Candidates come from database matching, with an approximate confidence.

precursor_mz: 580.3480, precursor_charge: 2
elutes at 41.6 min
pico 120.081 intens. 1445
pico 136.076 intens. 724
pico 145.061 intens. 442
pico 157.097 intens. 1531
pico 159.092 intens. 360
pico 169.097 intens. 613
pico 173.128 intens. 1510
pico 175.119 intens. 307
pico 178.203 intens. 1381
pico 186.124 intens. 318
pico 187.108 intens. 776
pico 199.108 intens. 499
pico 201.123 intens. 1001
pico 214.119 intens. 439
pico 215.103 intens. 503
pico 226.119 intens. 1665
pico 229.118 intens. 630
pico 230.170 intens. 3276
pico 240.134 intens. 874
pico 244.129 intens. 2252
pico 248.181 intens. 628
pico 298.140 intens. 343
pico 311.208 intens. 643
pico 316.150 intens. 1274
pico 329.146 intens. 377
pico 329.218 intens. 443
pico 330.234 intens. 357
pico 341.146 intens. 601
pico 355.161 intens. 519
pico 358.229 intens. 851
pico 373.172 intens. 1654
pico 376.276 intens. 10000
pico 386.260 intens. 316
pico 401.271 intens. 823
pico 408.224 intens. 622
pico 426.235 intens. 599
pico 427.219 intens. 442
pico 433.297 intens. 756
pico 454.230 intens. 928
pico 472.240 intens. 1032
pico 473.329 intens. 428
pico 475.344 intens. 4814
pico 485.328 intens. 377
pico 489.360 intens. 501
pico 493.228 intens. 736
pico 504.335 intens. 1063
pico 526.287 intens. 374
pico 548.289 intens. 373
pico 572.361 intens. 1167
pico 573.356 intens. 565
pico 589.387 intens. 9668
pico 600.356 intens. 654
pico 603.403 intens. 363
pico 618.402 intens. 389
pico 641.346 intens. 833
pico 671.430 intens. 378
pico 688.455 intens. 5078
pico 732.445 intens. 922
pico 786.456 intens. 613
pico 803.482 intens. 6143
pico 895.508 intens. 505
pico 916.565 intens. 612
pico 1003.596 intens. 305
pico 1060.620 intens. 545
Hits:
1. VGSLDVNVK(tmt) - firm, 99%
Modified residues: a TMT 6/10/11-plex tag on K9
Precursor mass error: +0.3 ppm
Taxon: Mus musculus
Measured neutral mass: 1158.681 Da
Stretches of unproven order: none
Ion assignments:
376.276: y1
589.387: y3
803.482: y5
688.455: y4
475.344: y2
230.170: whole tag
244.129: b3
226.119: b3-H2O
373.172: int. GSLD
157.097: b2
173.128: int. SL-CO
316.150: int. SLD
572.361: y3-NH3
472.240: b5
201.123: int. SL
454.230: b5-H2O
187.108: int. DV-CO
229.118: int. LD
786.456: y5-NH3
916.565: y6
1060.620: y8
215.103: int. DV
145.061: int. GS
214.119: int. VN
671.430: y4-NH3
329.146: int. DVN
298.140: int. SLD-H2O
186.124: int. VN-CO
1003.596: y7

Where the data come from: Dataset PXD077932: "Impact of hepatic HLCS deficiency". Sample species: Mus musculus. The sample: run type: fraction series; material: liver; genotype: Hlcs floxed; time: 24 h fasted; tmt mix: eGFP-injected control and iCre-injected Hlcs liver knockout; fraction: 17. Proteolysis: trypsin. MS/MS on Orbitrap Fusion Lumos, fragmentation by HCD.